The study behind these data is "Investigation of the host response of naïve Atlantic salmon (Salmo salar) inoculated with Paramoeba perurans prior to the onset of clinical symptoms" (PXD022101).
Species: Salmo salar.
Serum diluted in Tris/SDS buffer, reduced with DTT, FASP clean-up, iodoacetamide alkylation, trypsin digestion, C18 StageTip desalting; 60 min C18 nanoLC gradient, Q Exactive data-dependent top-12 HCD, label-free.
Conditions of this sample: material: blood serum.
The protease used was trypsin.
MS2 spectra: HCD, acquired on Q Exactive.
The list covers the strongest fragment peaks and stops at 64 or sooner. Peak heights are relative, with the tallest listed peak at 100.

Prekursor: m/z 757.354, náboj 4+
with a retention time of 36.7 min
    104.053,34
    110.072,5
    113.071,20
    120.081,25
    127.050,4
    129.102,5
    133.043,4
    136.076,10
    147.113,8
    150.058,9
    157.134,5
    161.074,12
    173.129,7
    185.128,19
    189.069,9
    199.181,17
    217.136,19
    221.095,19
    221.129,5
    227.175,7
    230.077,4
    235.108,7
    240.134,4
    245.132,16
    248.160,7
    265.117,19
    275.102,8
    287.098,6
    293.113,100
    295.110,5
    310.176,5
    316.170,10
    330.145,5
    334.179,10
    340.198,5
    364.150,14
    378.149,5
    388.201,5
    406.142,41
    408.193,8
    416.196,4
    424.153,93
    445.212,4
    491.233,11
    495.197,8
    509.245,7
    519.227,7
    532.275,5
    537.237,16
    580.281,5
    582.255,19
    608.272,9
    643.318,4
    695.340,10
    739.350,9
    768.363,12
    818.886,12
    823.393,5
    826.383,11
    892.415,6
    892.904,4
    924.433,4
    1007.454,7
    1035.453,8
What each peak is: 147.113 (y1 +K), 248.160 (y2 +T), 408.193 (y3 +C[+57.0215]), 582.255 (y5 +SS), 695.340 (y6 +I), 823.393 (y7 +Q), 924.433 (y8 +T), 768.363 (y14^2), 818.886 (y15^2 +T), 892.415 (y16^2 +F), 1035.453 (y20^2), 189.069 (b2 +GM), 416.196 (b5 +GGL), 129.102 (y1-18), 739.350 (b10-18), 826.383 (b11-18), 161.074 (a2), 388.201 (a5), 230.077 (int(GGD)), 287.098 (int(GGGD)), 364.150 (int(DFT)), 104.053 (immonium M), 110.072 (immonium H), 120.081 (immonium F), 133.043 (immonium C(cam))
Putative IDs:
#1 GMGGLGGGLGSLGGGDFTSTGHQTTQISSC[+57.0215]TK: 0.90
Modified residues: carbamidomethylation on C30 | Calculated monoisotopic mass: 3025.3869 Da | Protein match: Fibrinogen alpha chain (LOC106578169, A0A1S3N9Y0) | Location: 337-368 | Neutral mass: 3025.387 Da